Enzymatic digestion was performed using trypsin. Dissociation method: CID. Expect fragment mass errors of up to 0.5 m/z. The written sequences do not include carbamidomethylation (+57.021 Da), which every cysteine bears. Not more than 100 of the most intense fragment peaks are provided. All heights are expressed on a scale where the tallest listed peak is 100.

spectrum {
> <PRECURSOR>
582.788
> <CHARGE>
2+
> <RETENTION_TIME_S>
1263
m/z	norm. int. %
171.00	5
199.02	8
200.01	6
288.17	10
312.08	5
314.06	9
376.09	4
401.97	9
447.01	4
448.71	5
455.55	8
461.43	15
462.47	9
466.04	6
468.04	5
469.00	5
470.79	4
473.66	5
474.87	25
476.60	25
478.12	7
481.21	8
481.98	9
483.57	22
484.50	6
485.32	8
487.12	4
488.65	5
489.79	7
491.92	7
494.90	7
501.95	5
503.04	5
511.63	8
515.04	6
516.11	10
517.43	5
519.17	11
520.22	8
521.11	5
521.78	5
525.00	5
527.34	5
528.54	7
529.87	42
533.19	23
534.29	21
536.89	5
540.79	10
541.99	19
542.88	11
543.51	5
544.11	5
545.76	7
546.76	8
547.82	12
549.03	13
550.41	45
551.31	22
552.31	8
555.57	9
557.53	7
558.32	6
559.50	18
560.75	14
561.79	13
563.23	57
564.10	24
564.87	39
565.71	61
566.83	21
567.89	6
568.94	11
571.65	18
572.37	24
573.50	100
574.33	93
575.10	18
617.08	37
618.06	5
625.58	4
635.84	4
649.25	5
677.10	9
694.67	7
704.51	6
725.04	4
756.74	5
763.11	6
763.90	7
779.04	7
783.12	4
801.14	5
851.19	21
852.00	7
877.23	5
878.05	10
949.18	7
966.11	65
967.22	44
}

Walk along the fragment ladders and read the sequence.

Precursor: m/z 582.788; charge: 2+; neutral mass: 1163.561 Da.

The y ions, taken from the C-terminus, build up from water plus a proton (19.018):
y2 288.17: +269.15 = a gap that may be L/I + R (this step gives no order)
y3 401.97: +113.80 = N
y4 516.11: +114.14 = N
y5 617.08: +100.97 = T
y7 851.19: +234.11 = a gap that may be A + Y, or F + S, or H + P, or M(+15.99) + S (this step gives no order)
y8 966.11: +114.92 = D
Delta (MH+ - last y): 198.46 = a gap that may be P + T, or V + V (this step gives no order)

Reading from the N-terminal end, the b series starts at a proton (1.007):
b2 199.02: +198.01 = a gap that may be P + T, or V + V (this step gives no order)
b3 314.06: +115.04 = D
b 763.11: +449.05 = a stretch that the mass alone does not identify
b 877.23: +114.12 = N
MH+ minus water minus the last b ion: 269.33 = a gap that may be L/I + R (this step gives no order)

The steps fix <gap 198.01>D<gap 234.11>TNN<gap 269.15>, where a mass stands for residues that they leave open.

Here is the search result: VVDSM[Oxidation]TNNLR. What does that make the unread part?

The gap of 198.01 is VV, calculated 198.137.
The gap of 234.11 is SM[Oxidation], calculated 234.067.
The gap of 269.15 is LR, calculated 269.185.
Calculated mass 1163.560 Da; observed 1163.561 Da.

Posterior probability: 99%
Peaks accounted for:
171.00 → a2
199.02 → b2
288.17 → y2
314.06 → b3
401.97 → y3
483.57 → y8(2+)
516.11 → y4
533.19 → y9(2+)
573.50 → p-18(2+)
617.08 → y5
618.06 → y5 isotope
763.11 → b7
851.19 → y7
852.00 → y7 isotope
877.23 → b8
949.18 → y8-17
966.11 → y8
967.22 → y8 isotope